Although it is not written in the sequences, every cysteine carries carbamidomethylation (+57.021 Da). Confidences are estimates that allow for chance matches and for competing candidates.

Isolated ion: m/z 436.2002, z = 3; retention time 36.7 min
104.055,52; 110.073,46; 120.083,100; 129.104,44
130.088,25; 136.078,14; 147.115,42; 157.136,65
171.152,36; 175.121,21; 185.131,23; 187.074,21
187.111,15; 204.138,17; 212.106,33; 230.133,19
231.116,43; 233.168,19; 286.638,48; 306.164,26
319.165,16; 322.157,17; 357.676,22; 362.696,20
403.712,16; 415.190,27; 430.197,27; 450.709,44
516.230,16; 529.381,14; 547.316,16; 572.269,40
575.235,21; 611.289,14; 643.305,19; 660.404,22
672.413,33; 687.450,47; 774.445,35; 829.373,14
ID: QFMADAAHEMR (0.99)
Modified residues: none
Calculated mass: 1305.5594 Da
Intensity explained: 47%
Bond coverage: 8 of 10
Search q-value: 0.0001
Ions assigned: 175.121 (y1) | 306.164 (y2) | 572.269 (y4) | 286.638 (y4++) | 643.305 (y5) | 322.157 (y5++) | 357.676 (y6++) | 829.373 (y7) | 415.190 (y7++) | 450.709 (y8++) | 516.230 (y9++) | 575.235 (b5-H2O) | 430.197 (prec-H2O+++) | 187.074 (int. AD) | 104.055 (imm. M) | 110.073 (imm. H) | 120.083 (imm. F)

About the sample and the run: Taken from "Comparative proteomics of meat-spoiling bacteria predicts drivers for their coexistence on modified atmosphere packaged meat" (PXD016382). Conditions of this sample: material: bacterial cells; medium: meat simulation medium; time: exponential growth phase. Proteins were cut into peptides with trypsin. Peptides were fragmented with HCD and the spectra were recorded on Q Exactive HF-X.